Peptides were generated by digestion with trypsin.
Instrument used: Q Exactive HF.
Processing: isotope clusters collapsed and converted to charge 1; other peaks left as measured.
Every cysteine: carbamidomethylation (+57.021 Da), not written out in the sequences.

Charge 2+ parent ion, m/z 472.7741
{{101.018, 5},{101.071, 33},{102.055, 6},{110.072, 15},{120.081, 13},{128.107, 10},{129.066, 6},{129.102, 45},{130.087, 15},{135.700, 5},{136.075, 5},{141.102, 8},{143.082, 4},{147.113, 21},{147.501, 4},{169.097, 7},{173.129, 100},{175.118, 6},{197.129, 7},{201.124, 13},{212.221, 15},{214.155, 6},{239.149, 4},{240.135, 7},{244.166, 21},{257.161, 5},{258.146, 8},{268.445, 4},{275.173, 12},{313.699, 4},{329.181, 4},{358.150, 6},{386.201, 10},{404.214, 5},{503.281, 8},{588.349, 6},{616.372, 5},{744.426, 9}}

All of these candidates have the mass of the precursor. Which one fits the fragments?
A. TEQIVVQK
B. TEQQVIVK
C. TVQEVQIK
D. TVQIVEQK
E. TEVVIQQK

D, namely TVQIVEQK. How many b and y ions match? 2 for A, 1 for B, 6 for C, 8 for D and 2 for E.

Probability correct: 99%
Interpreted peaks:
imm. Q 101.071
imm. E 102.055
y1-H2O 129.102
y1-NH3 130.087
y1 147.113
a2 173.129
b2 201.124
y2-H2O 257.161
y2-NH3 258.146
y2 275.173
b3 329.181
y3-H2O 386.201
y3 404.214
y4 503.281
y5 616.372
y6 744.426